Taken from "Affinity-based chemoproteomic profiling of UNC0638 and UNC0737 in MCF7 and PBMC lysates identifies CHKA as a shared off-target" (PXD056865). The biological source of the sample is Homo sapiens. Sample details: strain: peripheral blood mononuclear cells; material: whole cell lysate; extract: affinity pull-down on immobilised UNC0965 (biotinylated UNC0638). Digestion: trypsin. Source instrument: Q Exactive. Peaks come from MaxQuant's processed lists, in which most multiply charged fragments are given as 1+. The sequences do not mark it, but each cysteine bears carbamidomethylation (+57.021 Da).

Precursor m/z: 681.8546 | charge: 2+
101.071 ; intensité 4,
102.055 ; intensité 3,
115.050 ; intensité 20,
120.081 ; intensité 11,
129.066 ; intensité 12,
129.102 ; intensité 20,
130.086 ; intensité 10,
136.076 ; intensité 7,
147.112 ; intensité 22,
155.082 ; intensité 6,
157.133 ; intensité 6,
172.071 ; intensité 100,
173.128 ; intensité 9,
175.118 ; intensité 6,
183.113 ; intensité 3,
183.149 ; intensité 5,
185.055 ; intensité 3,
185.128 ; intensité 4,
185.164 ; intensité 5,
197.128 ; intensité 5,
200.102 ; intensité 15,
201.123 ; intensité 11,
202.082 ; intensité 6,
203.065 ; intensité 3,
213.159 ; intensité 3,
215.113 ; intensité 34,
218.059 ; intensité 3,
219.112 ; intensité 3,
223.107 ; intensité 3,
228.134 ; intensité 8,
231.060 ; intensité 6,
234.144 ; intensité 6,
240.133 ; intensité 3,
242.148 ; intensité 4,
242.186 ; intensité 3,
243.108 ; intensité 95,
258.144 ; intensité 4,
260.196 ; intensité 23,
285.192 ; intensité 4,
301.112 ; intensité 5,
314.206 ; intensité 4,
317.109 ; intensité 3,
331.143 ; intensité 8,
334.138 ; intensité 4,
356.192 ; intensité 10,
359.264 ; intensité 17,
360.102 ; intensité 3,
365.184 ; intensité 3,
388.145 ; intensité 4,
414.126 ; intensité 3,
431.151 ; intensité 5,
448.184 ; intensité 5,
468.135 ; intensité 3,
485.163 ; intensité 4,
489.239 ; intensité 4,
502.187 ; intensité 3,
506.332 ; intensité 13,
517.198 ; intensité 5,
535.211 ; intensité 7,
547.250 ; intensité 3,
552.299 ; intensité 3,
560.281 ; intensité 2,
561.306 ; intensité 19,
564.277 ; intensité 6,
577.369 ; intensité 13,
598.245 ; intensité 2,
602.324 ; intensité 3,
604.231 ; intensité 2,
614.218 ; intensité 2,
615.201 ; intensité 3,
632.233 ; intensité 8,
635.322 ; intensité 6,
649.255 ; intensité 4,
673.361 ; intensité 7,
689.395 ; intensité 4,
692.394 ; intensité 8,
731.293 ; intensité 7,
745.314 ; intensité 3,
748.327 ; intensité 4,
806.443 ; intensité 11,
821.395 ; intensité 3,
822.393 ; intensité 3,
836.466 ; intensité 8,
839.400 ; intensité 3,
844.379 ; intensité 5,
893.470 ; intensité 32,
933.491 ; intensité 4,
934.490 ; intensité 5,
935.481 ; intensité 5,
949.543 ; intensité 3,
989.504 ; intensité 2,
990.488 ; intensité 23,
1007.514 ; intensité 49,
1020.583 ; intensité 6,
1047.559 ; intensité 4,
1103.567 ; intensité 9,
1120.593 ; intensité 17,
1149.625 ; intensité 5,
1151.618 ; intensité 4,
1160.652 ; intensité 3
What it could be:
1) (+43.01)-AGALNSNDAFVLK [good]
PTMs: carbamylation on the N-terminus; Calculated mass: 1361.6939 Da; Intensity explained: 68%; Bond coverage: 12 of 12; Measured neutral mass: 1361.695 Da
Marked peaks: 147.112 y(1), 260.196 y(2), 359.264 y(3), 506.332 y(4), 577.369 y(5), 692.394 y(6), 806.443 y(7), 893.470 y(8), 1007.514 y(9), 1120.593 y(10), 115.050 b(1), 172.071 b(2), 243.108 b(3), 356.192 b(4), 129.102 y(1)-H2O, 130.086 y(1)-NH3, 242.186 y(2)-H2O, 989.504 y(9)-H2O, 990.488 y(9)-NH3, 1103.567 y(10)-NH3, 215.113 a(3), 101.071 int(GA-CO), 129.066 int(GA), 157.133 int(AL-CO), 185.128 int(AL), 185.164 int(VL-CO), 202.082 int(NS), 213.159 int(VL), 219.112 int(AF), 228.134 int(LN), 242.148 int(GAL), 301.112 int(NDA), 317.109 int(SND), 334.138 int(DAF), 388.145 int(SNDA), 431.151 int(NSND), 448.184 int(NDAF), 120.081 imm(F)